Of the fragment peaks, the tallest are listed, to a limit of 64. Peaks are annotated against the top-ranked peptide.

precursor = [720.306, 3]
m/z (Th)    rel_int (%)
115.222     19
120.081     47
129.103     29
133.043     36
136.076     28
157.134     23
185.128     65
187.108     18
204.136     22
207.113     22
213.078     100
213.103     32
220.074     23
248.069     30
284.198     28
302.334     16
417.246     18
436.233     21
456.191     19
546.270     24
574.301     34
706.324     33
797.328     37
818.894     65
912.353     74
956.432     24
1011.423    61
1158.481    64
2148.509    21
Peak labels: {"204.136": "y2 +GK", "574.301": "y5 +PLC(cam)", "818.894": "y14^2+", "248.069": "b2 +C(cam)S", "129.103": "y1-18", "187.108": "y2-17", "133.043": "a1", "220.074": "a2", "136.076": "immonium Y"}
Best hit: C(cam)SC(cam)DPIQC(cam)DGTYKPLC(cam)GK, low
Measured neutral mass: 2157.896 Da

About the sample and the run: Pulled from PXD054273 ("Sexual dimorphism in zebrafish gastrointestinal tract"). The sample was taken from Danio rerio. Sample conditions: material: gastrointestinal tract. The digesting enzyme was trypsin. MS/MS on Q Exactive HF, fragmentation by HCD.